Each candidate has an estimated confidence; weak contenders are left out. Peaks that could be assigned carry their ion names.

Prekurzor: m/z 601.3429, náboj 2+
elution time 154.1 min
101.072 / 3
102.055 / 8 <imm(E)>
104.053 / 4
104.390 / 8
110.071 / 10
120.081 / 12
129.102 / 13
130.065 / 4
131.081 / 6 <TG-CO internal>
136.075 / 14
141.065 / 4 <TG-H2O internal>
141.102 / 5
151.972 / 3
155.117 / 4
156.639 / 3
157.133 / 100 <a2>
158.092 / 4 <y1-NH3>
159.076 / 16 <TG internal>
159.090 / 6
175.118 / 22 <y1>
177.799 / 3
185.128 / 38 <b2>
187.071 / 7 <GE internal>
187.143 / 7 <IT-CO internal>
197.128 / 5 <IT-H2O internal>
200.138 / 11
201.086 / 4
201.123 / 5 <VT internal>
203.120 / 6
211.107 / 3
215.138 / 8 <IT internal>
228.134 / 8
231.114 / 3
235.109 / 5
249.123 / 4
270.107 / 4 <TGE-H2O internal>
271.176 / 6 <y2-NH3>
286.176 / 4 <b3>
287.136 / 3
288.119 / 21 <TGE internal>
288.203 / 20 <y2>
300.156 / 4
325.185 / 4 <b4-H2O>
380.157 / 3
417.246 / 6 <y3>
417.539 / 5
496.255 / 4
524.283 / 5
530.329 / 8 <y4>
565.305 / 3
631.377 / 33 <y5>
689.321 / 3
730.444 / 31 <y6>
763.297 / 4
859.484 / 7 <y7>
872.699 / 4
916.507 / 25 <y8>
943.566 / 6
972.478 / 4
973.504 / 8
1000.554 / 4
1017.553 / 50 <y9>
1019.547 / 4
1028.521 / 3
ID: AITGEVTLELR
Assignment confidence: high, 99%
Modified residues: none
Calculated monoisotopic mass: 1200.6714 Da
Precursor mass error: -0.1 ppm
Cleavages seen: 9 of 10
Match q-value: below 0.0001
Source protein: Argininosuccinate synthase (argG, Q7WKW7)
Location: 355-365

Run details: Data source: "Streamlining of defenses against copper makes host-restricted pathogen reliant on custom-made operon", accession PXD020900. The analysed material came from Bordetella bronchiseptica. The sample: material: cells; medium: Stainer-Scholte medium. Proteolytic enzyme: trypsin. Source instrument: Q Exactive.